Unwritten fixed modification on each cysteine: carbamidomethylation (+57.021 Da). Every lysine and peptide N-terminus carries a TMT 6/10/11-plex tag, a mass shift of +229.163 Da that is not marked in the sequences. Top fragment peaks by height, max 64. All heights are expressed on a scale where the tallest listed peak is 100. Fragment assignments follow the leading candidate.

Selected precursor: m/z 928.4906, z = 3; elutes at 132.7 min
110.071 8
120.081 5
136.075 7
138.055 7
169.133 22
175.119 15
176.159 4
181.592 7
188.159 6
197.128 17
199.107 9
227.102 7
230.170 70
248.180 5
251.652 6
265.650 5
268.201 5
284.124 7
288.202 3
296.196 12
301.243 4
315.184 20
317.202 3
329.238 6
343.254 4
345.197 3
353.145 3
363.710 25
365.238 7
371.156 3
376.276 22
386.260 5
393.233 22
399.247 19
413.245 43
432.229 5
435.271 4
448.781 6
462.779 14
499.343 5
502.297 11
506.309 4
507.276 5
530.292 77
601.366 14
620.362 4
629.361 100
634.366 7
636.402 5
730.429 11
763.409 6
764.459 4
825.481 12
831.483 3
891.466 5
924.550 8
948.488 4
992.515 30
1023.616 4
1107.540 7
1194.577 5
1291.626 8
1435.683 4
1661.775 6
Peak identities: 110.071 immonium H; 120.081 immonium F; 136.075 immonium Y; 169.133 VP-CO internal; 175.119 y1; 197.128 VP internal; 199.107 PE-CO internal; 227.102 PE internal; 230.170 whole tag; 265.650 b2^2; 284.124 PEG internal; 288.202 y2; 296.196 VPV internal; 315.184 b3^2; 363.710 b4^2; 365.238 a1; 371.156 PEGS internal; 393.233 b1; 413.245 b5^2; 435.271 y3; 462.779 b6^2; 502.297 a2; 506.309 y4; 530.292 b2; 601.366 a3; 629.361 b3; 634.366 y5; 763.409 y6; 825.481 b5; 891.466 y7; 924.550 b6; 992.515 y8; 1023.616 b7; 1107.540 y9; 1194.577 y10; 1291.626 y11; 1435.683 y13; 1661.775 y15
Candidate sequences:
- YHVPVVVVPEGSPSDTQEQAFLR: near certain
Mods: only the fixed ones
Elemental formula: C123[13C]4H196N31[15N]O38
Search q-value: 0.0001
Measured neutral mass: 2782.450 Da

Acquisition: Taxon: Sus scrofa domesticus. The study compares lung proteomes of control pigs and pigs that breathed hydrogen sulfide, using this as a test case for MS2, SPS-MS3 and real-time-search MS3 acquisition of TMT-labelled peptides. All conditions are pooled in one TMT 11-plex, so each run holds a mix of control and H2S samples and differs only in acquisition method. Sample details: material: lung tissue; tmt mix: control and hydrogen sulfide inhalation lung samples; fraction: fraction 4. Protein cleavage by trypsin. Spectra from Orbitrap Fusion Lumos, fragmentation method HCD.